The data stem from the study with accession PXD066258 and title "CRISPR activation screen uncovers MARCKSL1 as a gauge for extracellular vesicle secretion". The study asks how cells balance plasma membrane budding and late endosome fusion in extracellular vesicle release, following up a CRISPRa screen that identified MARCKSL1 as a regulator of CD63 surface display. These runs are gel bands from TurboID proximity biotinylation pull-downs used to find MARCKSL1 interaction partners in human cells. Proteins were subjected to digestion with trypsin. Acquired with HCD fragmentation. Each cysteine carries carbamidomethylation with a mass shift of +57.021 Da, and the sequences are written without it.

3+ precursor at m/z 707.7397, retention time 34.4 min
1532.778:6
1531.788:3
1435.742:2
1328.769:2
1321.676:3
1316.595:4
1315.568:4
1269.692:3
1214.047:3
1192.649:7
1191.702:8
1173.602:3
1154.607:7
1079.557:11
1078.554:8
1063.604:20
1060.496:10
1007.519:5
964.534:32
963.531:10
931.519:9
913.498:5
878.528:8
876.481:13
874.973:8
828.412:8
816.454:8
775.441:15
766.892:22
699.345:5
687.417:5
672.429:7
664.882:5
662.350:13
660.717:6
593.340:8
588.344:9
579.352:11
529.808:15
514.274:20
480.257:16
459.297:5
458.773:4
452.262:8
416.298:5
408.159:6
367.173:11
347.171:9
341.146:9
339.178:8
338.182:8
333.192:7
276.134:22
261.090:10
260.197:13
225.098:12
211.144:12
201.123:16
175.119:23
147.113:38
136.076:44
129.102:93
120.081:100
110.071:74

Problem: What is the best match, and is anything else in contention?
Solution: AASHLLSIHKVYEAVELLK
Assignment confidence: 0.99

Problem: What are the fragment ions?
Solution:
ion	m/z
imm(H)	110.071
y1-H2O	129.102
imm(Y)	136.076
y1	147.113
y2	260.197
int SHL	338.182
a4	339.178
b4	367.173
a5	452.262
b5	480.257
b10 2+	529.808
b6	593.340
y11 2+	664.882
y6	672.429
b8-H2O	775.441
b16 2+	874.973
b17 2+	931.519
y8	964.534
y9	1063.604
y10	1191.702
y11	1328.769

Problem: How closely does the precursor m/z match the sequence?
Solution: We calculate m/z 707.7404, so the error is -1.0 ppm.

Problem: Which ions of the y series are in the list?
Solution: y1, y2, y6, y8, y9, y10 and y11.

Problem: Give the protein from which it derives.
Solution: Gem-associated protein 5 (GEMIN5, Q8TEQ6), residues 981 to 999.